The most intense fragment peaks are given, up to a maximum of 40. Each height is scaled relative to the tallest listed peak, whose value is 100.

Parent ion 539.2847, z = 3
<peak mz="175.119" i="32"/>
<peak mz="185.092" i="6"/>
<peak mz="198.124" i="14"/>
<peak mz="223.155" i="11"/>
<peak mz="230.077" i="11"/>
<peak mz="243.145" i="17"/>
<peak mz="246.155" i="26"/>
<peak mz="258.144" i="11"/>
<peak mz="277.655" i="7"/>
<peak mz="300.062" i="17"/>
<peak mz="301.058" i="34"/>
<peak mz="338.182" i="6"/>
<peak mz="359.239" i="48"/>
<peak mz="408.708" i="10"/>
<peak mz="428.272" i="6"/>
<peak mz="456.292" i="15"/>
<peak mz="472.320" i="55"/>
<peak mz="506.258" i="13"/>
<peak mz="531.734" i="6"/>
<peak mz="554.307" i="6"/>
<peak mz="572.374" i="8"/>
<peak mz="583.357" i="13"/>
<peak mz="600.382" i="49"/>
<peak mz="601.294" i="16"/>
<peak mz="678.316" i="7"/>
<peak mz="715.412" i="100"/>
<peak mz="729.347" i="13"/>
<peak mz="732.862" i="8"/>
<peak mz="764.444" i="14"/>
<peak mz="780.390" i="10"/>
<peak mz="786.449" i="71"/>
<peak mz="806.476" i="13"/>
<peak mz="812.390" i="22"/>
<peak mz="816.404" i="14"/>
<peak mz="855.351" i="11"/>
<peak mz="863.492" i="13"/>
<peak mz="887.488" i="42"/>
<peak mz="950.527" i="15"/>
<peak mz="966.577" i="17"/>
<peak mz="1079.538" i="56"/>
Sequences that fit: {"[Carbamidomethyl]-GKTEQQTADQLLAR": "40%", "GK[Carbamidomethyl]TEQQTADQLLAR": "30%", "none of these": "30%"}
Assignments, assuming the first:
175.119,y1
243.145,b2
246.155,y2
359.239,y3
472.320,y4
583.357,y5-NH3
600.382,y5
601.294,b5
715.412,y6
729.347,b6
786.449,y7
812.390,b7-H2O
887.488,y8

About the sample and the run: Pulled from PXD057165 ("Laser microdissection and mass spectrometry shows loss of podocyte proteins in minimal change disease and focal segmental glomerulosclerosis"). The material is from Homo sapiens. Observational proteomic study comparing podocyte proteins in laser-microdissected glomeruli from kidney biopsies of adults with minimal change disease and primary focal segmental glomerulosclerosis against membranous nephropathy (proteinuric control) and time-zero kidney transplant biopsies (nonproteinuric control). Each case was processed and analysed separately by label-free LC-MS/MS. Sample conditions: material: kidney glomeruli (laser-microdissected, FFPE biopsy); clinical group: control (time zero kidney transplant). Proteins were cut into peptides with trypsin. Instrument used: Q Exactive.